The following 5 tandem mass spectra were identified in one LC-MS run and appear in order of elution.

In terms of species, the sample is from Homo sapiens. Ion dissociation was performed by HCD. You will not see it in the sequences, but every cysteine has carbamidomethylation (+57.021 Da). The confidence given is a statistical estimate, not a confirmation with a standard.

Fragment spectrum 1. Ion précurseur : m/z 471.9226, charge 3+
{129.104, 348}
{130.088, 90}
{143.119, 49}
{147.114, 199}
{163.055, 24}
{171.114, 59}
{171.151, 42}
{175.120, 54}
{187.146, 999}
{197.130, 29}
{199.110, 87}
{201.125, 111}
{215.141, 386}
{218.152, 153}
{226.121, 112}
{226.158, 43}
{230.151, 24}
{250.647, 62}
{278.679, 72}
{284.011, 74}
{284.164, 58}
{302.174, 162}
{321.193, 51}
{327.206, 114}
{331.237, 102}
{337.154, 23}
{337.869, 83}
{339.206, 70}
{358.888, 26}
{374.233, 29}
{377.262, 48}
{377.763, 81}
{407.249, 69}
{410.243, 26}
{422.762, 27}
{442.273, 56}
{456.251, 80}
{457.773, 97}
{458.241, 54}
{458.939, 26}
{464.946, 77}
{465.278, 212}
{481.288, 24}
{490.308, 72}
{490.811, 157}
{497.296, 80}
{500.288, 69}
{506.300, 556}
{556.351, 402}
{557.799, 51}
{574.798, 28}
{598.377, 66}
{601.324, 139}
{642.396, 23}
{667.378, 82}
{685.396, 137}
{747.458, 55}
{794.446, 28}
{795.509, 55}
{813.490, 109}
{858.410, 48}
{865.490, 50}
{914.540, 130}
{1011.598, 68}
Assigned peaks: 129.10 -> y1-H2O; 130.09 -> y1-NH3; 147.11 -> y1; 171.11 -> PT-CO internal; 199.11 -> PT internal; 201.13 -> y2-NH3; 215.14 -> a2; 218.15 -> y2; 226.12 -> PQ internal; 230.15 -> y4++; 278.68 -> y5++; 327.21 -> PTK internal; 331.24 -> y3; 337.87 -> y9+++; 339.21 -> PQI internal; 407.25 -> y7++; 410.24 -> PQIA internal; 442.27 -> y4-NH3; 456.25 -> PTKE internal; 457.77 -> y8++; 497.30 -> y9-H2O++; 506.30 -> y9++; 556.35 -> y5; 667.38 -> y6-H2O; 685.40 -> y6; 813.49 -> y7; 858.41 -> b7; 914.54 -> y8; 1011.60 -> y9
First choice: (ac)-LSCPTKEPQIAK (very strong)
Chemical formula: C61H104N16O20S; Calculated monoisotopic mass: 1412.7334 Da; Matched intensity: 56%; Neutral mass: 1412.746 Da

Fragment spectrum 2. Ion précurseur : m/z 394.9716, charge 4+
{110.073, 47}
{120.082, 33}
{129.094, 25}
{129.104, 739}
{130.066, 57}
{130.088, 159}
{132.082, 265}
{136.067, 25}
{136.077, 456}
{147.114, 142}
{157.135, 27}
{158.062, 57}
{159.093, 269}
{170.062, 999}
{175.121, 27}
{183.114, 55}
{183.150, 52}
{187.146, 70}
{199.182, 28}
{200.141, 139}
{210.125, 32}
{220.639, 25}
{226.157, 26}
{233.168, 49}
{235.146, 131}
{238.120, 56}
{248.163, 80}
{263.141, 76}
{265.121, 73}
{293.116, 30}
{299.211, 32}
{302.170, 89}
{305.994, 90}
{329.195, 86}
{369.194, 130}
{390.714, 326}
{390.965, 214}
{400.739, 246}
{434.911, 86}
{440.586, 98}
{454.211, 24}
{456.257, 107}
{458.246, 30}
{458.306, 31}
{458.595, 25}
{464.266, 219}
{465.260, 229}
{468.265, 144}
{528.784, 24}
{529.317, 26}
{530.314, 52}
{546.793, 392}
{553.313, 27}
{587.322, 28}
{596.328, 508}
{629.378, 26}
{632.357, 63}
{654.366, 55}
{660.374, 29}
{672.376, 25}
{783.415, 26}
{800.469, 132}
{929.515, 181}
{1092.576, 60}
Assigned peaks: 129.10 -> y1-H2O; 130.09 -> y1-NH3; 136.08 -> imm(Y); 147.11 -> y1; 248.16 -> y2; 400.74 -> y7++; 440.59 -> y11+++; 456.26 -> y8-H2O++; 458.31 -> y4; 465.26 -> y8++; 546.79 -> y9++; 587.32 -> y10-H2O++; 596.33 -> y10++; 660.37 -> y11++; 800.47 -> y7; 929.52 -> y8; 1092.58 -> y9
First choice: (carb)-TIKVYEGERPLTK (strong)
Chemical formula: C70H117N19O22; Calculated monoisotopic mass: 1575.8621 Da; Matched intensity: 45%; Neutral mass: 1575.857 Da

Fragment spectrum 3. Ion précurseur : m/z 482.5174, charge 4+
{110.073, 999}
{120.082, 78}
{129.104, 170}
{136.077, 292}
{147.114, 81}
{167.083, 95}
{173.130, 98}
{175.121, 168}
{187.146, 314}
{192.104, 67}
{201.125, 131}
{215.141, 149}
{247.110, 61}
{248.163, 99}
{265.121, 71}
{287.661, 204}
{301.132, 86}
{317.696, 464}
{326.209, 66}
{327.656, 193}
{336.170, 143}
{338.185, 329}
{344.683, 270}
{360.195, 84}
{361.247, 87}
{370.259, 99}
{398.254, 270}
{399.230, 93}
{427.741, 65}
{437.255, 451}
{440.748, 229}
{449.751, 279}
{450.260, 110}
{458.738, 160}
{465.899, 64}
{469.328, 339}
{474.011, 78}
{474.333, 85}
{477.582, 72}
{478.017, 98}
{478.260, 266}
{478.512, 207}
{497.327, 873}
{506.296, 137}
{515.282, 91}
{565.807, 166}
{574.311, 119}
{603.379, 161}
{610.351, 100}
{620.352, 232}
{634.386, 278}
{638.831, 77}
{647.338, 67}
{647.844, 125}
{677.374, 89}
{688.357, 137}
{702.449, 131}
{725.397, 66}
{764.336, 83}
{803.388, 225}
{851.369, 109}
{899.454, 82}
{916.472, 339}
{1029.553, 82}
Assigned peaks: 110.07 -> imm(H); 136.08 -> imm(Y); 175.12 -> y1; 187.15 -> TI-CO internal; 215.14 -> TI internal; 247.11 -> YT-H2O internal; 265.12 -> YT internal; 287.66 -> y4++; 301.13 -> HY internal; 317.70 -> b6++; 336.17 -> y5-NH3++; 338.19 -> y2; 344.68 -> y5++; 370.26 -> a4; 398.25 -> b4; 399.23 -> b7++; 437.26 -> y3; 440.75 -> b8-H2O++; 449.75 -> b8++; 458.74 -> y7++; 469.33 -> a5; 477.58 -> y11+++; 478.02 -> prec-H2O++++; 478.26 -> prec-NH3++++; 478.51 -> prec-NH3++++ iso1; 497.33 -> b5; 506.30 -> b9++; 515.28 -> y8++; 565.81 -> y9++; 574.31 -> y4; 620.35 -> b11++; 634.39 -> b6; 638.83 -> y10-NH3++; 647.34 -> y10++; 677.37 -> b12++; 688.36 -> y5; 803.39 -> y6; 916.47 -> y7; 1029.55 -> y8
First choice: RGAIVHYTILN(deam)NHVYR (very strong)
Chemical formula: C87H135N27O23; Calculated monoisotopic mass: 1926.0224 Da; Matched intensity: 78%; Neutral mass: 1926.040 Da

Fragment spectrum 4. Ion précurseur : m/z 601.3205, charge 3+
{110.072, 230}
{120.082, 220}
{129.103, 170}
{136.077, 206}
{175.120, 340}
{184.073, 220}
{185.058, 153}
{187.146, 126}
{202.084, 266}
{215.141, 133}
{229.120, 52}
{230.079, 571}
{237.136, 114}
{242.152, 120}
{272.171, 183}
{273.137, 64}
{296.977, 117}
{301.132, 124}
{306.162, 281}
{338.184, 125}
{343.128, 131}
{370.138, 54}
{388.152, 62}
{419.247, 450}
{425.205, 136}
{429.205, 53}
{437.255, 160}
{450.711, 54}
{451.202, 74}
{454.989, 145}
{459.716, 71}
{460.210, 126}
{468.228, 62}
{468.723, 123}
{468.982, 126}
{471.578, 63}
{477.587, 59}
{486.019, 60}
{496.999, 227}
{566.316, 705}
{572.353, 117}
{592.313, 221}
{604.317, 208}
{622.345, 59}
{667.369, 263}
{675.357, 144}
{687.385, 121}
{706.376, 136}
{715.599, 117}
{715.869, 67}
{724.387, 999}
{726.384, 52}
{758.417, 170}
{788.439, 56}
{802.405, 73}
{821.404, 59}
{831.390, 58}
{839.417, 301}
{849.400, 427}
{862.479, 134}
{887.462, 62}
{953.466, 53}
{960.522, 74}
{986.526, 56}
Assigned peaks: 120.08 -> imm(F); 175.12 -> y1; 306.16 -> y2; 388.15 -> NDGT internal; 419.25 -> y3; 468.23 -> y8-H2O++; 468.72 -> y8-NH3++; 566.32 -> y4; 667.37 -> y5; 706.38 -> y6-H2O; 724.39 -> y6; 821.40 -> y7-H2O; 839.42 -> y7; 953.47 -> y8
First choice: (carb)-VPKPLDRNDGTFLMR (very strong)
Chemical formula: C78H128N24O23S; Calculated monoisotopic mass: 1800.9305 Da; Matched intensity: 38%; Neutral mass: 1800.940 Da

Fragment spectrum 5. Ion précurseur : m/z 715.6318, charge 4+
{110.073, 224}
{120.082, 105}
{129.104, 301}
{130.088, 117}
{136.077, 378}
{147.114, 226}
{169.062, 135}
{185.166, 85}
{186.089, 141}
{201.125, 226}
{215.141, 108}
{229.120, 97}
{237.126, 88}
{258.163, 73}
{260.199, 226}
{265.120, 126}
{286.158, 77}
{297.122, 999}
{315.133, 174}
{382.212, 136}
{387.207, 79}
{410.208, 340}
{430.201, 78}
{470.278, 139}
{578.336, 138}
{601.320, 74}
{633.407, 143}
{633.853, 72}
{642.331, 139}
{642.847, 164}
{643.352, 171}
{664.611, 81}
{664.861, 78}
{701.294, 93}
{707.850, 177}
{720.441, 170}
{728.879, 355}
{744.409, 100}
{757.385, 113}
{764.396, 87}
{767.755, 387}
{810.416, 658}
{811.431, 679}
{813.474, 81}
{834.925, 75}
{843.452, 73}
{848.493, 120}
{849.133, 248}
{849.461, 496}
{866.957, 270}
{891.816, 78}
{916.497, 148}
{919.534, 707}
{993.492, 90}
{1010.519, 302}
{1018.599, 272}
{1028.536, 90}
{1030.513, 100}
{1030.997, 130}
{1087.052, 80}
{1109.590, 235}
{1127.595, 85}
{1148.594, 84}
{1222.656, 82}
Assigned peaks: 110.07 -> imm(H); 129.10 -> y1-H2O; 130.09 -> y1-NH3; 136.08 -> imm(Y); 147.11 -> y1; 201.13 -> EV-CO internal; 229.12 -> EV internal; 260.20 -> y2; 578.34 -> y10++; 633.41 -> y5; 633.85 -> y11-H2O++; 642.85 -> y11++; 643.35 -> y11++ iso1; 720.44 -> y6; 728.88 -> y13++; 810.42 -> y14++; 848.49 -> y7; 866.96 -> y15++; 916.50 -> y16++; 919.53 -> y8; 1010.52 -> b9-H2O; 1018.60 -> y9; 1028.54 -> b9; 1109.59 -> b10-H2O; 1127.60 -> b10; 1222.66 -> b11-H2O
First choice: (carb)-TVDEGLKIEVLYGDEHVAQSPYILK (strong)
Chemical formula: C129H203N31O42; Calculated monoisotopic mass: 2858.4702 Da; Matched intensity: 48%; Neutral mass: 2858.498 Da